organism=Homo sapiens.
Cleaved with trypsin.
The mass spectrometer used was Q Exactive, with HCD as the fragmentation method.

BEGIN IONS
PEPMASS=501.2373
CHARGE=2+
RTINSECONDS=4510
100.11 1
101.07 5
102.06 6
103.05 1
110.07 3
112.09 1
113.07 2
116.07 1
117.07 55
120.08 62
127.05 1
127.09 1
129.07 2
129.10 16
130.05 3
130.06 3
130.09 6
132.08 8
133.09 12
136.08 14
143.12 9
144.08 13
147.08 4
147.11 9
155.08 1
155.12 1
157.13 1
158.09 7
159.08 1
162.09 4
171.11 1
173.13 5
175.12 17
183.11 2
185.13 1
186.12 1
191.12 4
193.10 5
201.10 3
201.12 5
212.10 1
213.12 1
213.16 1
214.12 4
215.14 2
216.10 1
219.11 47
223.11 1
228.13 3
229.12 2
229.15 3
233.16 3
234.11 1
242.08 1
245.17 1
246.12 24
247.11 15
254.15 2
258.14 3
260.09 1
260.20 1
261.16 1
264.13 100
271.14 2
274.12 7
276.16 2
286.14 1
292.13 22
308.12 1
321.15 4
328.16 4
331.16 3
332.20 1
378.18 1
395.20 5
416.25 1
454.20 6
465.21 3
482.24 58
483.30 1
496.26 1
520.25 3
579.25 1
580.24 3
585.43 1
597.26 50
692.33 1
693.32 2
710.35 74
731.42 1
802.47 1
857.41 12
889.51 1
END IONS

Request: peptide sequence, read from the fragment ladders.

The precursor m/z of 501.2373 at charge 2+ translates to a neutral mass of 1000.460 Da.

y ladder from the C-terminus, baseline water + proton = 19.018:
y1 175.12: +156.10 = R
y3 395.20: +220.08 = possibly G + Y (order not shown)
y4 482.24: +87.04 = S
y5 597.26: +115.02 = D
y6 710.35: +113.09 = L/I
y7 857.41: +147.06 = F
Beyond the last y ion, up to the whole peptide (MH+): 144.06 = S with the terminal +57.02

What the steps support is [Carbamidomethyl]-SFLDS<220.08>R; they leave the rest open. Each L may be isoleucine.

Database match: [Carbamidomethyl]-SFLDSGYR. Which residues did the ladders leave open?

The gap of 220.08 is GY, calculated 220.085.
The peptide's calculated mass is 1000.461 Da.

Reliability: 0.90
Annotated peaks: 264.13 (a_2); 710.35 (y_6); 120.08 (imm F); 482.24 (y_4); 117.07 (a_1); 597.26 (y_5); 292.13 (b_2); 175.12 (y_1); 136.08 (imm Y); 857.41 (y_7); 274.12 (b_2-H2O); 158.09 (y_1-NH3); 395.20 (y_3); 201.12 (int LD-CO); 321.15 (y_2-NH3); 233.16 (int FL-CO); 465.21 (y_4-NH3); 580.24 (y_5-NH3); 693.32 (y_6-NH3); 229.12 (int LD); 261.16 (int FL); 378.18 (y_3-NH3); 112.09 (imm R-NH3); 579.25 (y_5-H2O); 308.12 (int SGY); 242.08 (int DSG-H2O); 260.09 (int DSG)